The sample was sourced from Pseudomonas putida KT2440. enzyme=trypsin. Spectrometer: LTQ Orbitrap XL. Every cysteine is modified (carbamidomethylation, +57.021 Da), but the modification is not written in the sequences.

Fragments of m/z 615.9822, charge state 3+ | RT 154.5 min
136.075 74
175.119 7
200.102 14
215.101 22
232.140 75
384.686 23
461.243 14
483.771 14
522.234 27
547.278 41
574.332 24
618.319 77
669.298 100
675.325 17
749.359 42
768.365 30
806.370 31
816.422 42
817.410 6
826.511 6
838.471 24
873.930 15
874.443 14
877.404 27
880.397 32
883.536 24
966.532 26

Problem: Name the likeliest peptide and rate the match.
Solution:
1) VDVGRTPIQMMATVDGR (prob. 0.99)

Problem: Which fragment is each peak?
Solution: y1 = 175.119; b2 = 215.101; y2 = 232.140; b9++ = 483.771; y5 = 547.278; y6 = 618.319; y7 = 749.359; y15++ = 816.422; b8 = 838.471; y16++ = 873.930; y8 = 880.397; b9 = 966.532
Probable co-eluting peptide: HESPAFVAQAMADNLDK/3 at m/z 615.29, with b6 = 669.298; y6 = 675.325; b7 = 768.365; y7 = 806.370; y8 = 877.404